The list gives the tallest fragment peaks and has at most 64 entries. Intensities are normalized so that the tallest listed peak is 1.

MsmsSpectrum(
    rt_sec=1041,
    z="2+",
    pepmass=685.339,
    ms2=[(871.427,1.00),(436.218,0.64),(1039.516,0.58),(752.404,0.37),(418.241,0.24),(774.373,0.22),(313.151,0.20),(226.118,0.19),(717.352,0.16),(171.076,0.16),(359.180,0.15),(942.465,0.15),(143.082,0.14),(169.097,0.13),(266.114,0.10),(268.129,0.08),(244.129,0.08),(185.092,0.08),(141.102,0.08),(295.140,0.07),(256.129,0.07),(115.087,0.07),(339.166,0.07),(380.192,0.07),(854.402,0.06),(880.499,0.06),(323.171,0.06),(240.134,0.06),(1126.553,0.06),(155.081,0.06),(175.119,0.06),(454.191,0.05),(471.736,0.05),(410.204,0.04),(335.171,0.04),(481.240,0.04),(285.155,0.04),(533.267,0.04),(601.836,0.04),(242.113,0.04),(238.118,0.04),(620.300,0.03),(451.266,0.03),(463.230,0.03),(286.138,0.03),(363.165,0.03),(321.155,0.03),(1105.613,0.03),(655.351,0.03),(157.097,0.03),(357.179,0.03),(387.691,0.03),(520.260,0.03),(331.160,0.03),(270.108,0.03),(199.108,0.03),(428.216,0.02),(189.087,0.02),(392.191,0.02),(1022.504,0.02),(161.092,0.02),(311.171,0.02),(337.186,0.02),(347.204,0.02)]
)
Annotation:
a2	115.087
int PA-28	141.102
b2	143.082
int PG	155.081
int SP-28	157.097
int TS-28	161.092
int PA	169.097
int TS-18	171.076
y1	175.119
int SP	185.092
int TS	189.087
b3-18	226.118
int SPA-18	238.118
int GPS	242.113
b3	244.129
int SPA	256.129
int TSP-18	268.129
int TSP	286.138
b4-18	313.151
int PAPG	323.171
b4	331.160
int PGPS	339.166
y3	347.204
int ATSP	357.179
y7^2	359.180
y8^2	387.691
b5-18	410.204
y4	418.241
b5	428.216
y9^2	436.218
int PGPSD	454.191
y10^2	471.736
b6-18	481.240
y11^2	520.260
y5	533.267
y6	620.300
y7	717.352
y8	774.373
y9-17	854.402
y9	871.427
y10	942.465
y11	1039.516
y12	1126.553
Interpretation: AATSPAPGPSDATAR
Estimated confidence: 99%
Mods: none
Formula: C56H92N18O22
Calculated monoisotopic mass: 1368.6634 Da
Explained intensity: 82%
Observed mass: 1368.663 Da

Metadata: The technique used to fragment the peptides was HCD. No biological sample was used; the peptides were synthesised.